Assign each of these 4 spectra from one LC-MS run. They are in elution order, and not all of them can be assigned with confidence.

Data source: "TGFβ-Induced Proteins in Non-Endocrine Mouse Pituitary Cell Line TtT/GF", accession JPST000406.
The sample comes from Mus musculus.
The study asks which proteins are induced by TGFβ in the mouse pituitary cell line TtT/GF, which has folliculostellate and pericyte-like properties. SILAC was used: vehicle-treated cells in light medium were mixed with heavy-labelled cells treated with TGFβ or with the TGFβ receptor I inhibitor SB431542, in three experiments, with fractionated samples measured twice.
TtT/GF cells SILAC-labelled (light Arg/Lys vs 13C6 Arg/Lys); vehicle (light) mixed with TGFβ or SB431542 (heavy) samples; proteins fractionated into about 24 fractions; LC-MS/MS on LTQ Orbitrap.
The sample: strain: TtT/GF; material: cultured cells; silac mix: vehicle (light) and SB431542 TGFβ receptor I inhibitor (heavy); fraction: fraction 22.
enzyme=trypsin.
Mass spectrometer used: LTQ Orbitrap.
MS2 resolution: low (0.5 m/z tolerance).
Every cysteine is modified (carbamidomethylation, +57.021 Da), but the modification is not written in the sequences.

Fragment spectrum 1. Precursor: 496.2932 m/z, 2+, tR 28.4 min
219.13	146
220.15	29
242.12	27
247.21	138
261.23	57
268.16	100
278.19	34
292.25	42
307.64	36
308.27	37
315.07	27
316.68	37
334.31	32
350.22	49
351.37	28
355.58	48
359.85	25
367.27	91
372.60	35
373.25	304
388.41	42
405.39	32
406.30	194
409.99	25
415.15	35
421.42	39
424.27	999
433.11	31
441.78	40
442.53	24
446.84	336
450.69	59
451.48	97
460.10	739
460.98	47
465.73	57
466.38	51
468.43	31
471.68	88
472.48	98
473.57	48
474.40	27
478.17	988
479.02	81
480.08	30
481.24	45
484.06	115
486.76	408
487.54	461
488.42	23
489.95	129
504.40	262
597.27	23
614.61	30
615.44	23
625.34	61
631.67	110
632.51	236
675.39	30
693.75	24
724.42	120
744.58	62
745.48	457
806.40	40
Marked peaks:
  219.13 a2
  247.21 b2
  268.16 y2
  350.22 y3-NH3
  367.27 y3
  373.25 y6++
  406.30 b7++
  446.84 y7++
  487.54 prec-H2O++
  504.40 y4
  625.34 b5
  632.51 y5
  724.42 b6
  745.48 y6
Top candidate: VFLQHVSR(+6.02)
Probability: 0.99
Next best: none

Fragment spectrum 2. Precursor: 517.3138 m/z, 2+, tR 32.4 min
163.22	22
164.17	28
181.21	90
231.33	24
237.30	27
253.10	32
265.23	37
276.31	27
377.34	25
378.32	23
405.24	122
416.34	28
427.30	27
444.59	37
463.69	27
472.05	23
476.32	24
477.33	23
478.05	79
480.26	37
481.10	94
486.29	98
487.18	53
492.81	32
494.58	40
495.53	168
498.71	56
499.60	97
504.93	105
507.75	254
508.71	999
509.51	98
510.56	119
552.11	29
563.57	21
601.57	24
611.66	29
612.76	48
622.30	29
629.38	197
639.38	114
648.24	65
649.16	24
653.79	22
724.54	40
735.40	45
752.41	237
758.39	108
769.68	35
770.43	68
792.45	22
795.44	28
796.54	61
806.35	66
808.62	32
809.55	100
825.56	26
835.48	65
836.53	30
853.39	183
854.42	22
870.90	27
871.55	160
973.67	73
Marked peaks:
  163.22 y1-H2O
  164.17 y1-NH3
  181.21 y1
  265.23 y2-NH3
  276.31 b2
  405.24 b3
  476.32 b4
  508.71 prec-H2O++
  622.30 b5-NH3
  629.38 y5
  639.38 b5
  735.40 b6-NH3
  752.41 b6
  758.39 y6
  835.48 b7-H2O
  853.39 b7
  871.55 y7
Top candidate: R(+6.02)LEAYLTR(+6.02)
Probability: 0.99
Next best: none

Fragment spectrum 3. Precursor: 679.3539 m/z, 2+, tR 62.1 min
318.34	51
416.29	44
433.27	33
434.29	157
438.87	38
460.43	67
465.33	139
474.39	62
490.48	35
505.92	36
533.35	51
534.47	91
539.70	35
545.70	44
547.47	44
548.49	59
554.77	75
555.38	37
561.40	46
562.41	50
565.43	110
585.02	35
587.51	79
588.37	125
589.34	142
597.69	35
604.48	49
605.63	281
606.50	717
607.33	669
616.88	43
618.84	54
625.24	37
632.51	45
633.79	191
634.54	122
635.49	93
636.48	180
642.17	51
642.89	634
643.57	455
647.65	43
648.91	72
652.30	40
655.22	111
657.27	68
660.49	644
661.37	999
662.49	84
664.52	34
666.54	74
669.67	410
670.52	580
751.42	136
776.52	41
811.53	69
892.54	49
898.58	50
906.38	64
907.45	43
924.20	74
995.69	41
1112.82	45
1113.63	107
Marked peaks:
  416.29 y4-H2O
  434.29 y4
  565.43 y5
  589.34 b5-H2O
  664.52 y6
  670.52 prec-H2O++
  751.42 y7
  898.58 y8
  906.38 b8-H2O
  1113.63 y10
Top candidate: IMNTFSVMPSPK(+6.02)
Probability: 0.99
Next best: none

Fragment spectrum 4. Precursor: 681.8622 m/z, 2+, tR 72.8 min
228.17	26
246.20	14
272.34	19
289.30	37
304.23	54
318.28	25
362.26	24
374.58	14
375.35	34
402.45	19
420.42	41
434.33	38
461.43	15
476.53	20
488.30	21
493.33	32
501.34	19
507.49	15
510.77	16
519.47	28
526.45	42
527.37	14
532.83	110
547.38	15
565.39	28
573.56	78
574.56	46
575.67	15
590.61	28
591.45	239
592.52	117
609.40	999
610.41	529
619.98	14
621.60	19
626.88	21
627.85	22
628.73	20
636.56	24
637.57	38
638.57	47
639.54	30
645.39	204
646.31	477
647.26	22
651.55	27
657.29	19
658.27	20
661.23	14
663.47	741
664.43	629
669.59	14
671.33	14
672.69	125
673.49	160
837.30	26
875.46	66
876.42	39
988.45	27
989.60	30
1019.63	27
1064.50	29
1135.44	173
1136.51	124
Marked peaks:
  228.17 b2
  375.35 b3
  488.30 b4
  526.45 y5
  527.37 y5 isotope
  672.69 prec-H2O++
  837.30 b6
  875.46 y7
  988.45 y8
  1135.44 y9
  1136.51 y9 isotope
Top candidate: VQFLWYGTTNK(+6.02)
Probability: 0.25
Next best: something unlisted, 0.75